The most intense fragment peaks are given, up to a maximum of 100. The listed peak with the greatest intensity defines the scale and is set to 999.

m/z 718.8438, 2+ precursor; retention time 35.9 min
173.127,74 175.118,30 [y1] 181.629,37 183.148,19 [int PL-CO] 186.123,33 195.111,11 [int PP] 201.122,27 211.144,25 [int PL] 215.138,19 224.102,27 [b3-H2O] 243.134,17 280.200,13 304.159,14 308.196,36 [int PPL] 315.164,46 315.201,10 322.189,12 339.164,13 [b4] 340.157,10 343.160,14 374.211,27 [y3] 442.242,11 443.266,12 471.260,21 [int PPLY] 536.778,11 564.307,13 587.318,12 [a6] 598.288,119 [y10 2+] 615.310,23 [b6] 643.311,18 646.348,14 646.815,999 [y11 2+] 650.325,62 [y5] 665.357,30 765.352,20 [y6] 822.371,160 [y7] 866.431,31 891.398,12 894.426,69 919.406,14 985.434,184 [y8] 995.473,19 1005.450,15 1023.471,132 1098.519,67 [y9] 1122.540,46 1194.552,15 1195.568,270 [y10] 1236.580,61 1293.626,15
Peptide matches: {"GSPPLYGDFEAQR": "99%"}
Error: -0.1 ppm
Matched intensity: 71%
Cleavages seen: 9 of 12
Source protein: Dolichyl pyrophosphate Man9GlcNAc2 alpha-1,3-glucosyltransferase (ALG6, Q12001)
Location: 62-74
Order not fixed by the main ion series: G1-S2, F9-E10, A11-Q12

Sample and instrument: Material from Saccharomyces cerevisiae was analysed. The sample: strain: BY4741; material: isolated vacuoles; genotype: vps35 deletion; time: stationary phase. Protease used: trypsin. MS instrument: Orbitrap Eclipse | fragmentation: HCD.